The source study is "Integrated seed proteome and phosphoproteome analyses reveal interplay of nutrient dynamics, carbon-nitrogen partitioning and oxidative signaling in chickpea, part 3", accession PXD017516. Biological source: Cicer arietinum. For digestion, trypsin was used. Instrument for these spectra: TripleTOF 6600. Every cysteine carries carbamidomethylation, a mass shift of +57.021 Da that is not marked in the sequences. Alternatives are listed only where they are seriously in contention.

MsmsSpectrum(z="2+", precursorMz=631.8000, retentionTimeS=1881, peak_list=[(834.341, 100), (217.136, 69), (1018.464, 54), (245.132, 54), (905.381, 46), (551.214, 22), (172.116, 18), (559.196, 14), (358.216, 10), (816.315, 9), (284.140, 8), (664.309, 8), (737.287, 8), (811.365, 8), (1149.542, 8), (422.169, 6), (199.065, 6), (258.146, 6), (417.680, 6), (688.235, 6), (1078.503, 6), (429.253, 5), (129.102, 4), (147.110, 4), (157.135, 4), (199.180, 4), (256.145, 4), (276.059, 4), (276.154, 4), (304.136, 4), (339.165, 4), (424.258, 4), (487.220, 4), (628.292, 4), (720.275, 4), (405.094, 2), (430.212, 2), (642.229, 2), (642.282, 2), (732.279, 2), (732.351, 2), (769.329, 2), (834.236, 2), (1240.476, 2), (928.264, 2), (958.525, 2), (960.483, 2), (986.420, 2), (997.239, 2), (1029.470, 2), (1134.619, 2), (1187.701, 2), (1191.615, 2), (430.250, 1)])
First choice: MILAPWCDEK [secure]
Elemental formula: C56H87N13O16S2 | Theoretical neutral mass: 1261.5835 Da | Mass error: +1.5 ppm | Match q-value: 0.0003 | Order taken from the database: M1-I2, C7-D8
Annotated peaks: 129.102 y_1-H2O+; 147.110 y_1+; 217.136 a_2+; 245.132 b_2+; 256.145 int. PW-CO; 258.146 y_2-H2O+; 276.154 y_2+; 284.140 int. PW; 358.216 b_3+; 417.680 y_6++; 429.253 b_4+; 551.214 y_4+; 559.196 int. PWCD; 688.235 int. PWCDE; 720.275 y_5-NH3+; 737.287 y_5+; 834.341 y_6+; 905.381 y_7+; 1018.464 y_8+